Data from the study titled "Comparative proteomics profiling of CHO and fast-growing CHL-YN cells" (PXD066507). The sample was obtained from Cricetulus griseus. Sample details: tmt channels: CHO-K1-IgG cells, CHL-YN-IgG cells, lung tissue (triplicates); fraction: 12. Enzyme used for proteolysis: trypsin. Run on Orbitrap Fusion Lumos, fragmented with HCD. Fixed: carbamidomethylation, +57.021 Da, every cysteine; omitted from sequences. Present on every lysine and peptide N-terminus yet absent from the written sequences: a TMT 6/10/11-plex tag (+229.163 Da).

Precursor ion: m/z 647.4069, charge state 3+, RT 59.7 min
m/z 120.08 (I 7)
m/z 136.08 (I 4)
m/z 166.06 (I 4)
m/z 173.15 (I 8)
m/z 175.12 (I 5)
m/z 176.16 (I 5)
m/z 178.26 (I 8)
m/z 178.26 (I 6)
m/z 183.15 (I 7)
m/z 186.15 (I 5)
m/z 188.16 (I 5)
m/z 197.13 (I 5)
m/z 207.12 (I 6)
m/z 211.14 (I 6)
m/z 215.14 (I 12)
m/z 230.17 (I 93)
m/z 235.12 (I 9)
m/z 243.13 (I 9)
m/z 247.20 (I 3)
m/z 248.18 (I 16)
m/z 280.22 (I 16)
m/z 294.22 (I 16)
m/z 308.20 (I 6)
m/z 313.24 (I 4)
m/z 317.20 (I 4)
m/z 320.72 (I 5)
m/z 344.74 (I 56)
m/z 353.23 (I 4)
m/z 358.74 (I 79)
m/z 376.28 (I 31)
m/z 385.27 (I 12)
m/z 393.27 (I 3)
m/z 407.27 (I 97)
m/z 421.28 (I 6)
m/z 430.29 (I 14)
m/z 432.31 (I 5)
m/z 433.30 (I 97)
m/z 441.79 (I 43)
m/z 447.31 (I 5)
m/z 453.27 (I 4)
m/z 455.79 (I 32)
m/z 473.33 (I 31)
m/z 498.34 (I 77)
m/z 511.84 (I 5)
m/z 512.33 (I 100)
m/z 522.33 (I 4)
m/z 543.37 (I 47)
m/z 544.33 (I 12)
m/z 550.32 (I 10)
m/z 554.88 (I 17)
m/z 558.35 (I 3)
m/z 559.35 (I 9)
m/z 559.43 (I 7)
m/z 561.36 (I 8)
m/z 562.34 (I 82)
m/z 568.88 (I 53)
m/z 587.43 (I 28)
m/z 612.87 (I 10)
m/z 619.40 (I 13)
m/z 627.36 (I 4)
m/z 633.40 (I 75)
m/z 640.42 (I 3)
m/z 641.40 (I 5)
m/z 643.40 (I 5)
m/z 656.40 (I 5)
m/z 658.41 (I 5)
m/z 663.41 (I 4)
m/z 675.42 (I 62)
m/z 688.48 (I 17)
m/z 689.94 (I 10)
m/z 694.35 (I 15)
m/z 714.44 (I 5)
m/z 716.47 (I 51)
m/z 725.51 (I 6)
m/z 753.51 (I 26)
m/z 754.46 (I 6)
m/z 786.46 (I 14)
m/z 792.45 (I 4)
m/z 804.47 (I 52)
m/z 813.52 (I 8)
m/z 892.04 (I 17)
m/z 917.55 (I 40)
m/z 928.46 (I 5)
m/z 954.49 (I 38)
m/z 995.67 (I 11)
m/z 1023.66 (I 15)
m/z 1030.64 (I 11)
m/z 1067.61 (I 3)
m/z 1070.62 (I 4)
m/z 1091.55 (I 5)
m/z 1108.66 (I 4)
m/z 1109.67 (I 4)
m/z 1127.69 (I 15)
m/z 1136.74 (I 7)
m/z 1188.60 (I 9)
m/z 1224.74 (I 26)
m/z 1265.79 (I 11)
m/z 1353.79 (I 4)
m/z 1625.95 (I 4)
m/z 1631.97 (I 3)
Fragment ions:
mz,ion
376.28,y1+
433.30,y2+
562.34,y3+
675.42,y4+
804.47,y5+
917.55,y6+
1030.64,y7+
1127.69,y8+
1224.74,y9+
612.87,y9++
1353.79,y10+
587.43,b1+
294.22,b1++
716.47,b2+
358.74,b2++
813.52,b3+
407.27,b3++
455.79,b4++
1023.66,b5+
512.33,b5++
1136.74,b6+
568.88,b6++
1265.79,b7+
633.40,b7++
689.94,b8++
754.46,b9++
544.33,y3-H2O+
786.46,y5-H2O+
1109.67,y8-H2O+
559.43,a1+
688.48,a2+
995.67,a5+
641.40,parent-H2O+++
183.15,internal-PL-CO
211.14,internal-PL
215.14,internal-LE-CO
243.13,internal-LE
308.20,internal-PPL
421.28,internal-PPLL
453.27,internal-PLLE
550.32,internal-PPLLE
663.41,internal-PPLLEL
230.17,tag ion
ID: KEPPLLELEGK, probability 99%
Chemical formula: C81[13C]12H157N16[15N]3O24; Monoisotopic mass: 1939.1962 Da; Precursor error: +1.3 ppm; Share of listed intensity explained: 66%; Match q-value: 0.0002; Protein match: Adenylyl cyclase-associated protein (Cap1, G3HN88); Protein positions: 316-326; Neutral mass: 1939.199 Da